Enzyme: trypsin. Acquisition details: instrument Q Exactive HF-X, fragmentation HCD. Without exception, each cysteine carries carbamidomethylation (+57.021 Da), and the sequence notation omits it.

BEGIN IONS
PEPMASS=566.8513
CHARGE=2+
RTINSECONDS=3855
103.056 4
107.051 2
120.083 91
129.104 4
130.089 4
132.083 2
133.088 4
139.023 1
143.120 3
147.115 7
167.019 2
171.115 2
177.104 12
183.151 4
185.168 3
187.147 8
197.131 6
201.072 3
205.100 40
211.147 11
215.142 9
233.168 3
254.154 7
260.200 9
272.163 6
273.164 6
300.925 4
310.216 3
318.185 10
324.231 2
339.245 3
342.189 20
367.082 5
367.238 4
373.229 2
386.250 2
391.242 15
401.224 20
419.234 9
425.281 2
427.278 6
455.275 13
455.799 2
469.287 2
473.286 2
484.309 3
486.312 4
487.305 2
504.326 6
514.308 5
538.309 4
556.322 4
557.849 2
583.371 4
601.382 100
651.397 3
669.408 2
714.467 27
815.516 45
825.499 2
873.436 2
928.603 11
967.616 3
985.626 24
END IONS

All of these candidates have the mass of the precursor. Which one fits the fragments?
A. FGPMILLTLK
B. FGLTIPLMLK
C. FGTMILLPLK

Answer: B

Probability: 99%
Ions assigned: {"y5": 601.382, "imm. F": 120.083, "y7": 815.516, "b2": 205.100, "y6": 714.467, "y9": 985.626, "int. PLM": 342.189, "b4-H2O": 401.224, "y3": 391.242, "int. IPLM": 455.275, "a2": 177.104, "int. IP": 211.147, "y8": 928.603, "b3": 318.185, "b4": 419.234, "int. LT": 215.142, "y2": 260.200, "int. LT-CO": 187.147, "y1": 147.115, "int. GLT-H2O": 254.154, "y4": 504.326, "int. LT-H2O": 197.131, "int. GLT": 272.163, "b5-H2O": 514.308, "y1-NH3": 130.089, "int. IP-CO": 183.151, "y1-H2O": 129.104, "y9-H2O": 967.616, "int. GL-CO": 143.120, "y9-H2O^2": 484.309, "y8-H2O^2": 455.799, "parent-H2O^2": 557.849, "int. GL": 171.115, "int. LTIP": 425.281, "y4-NH3": 487.305, "int. IPL": 324.231, "y3-H2O": 373.229}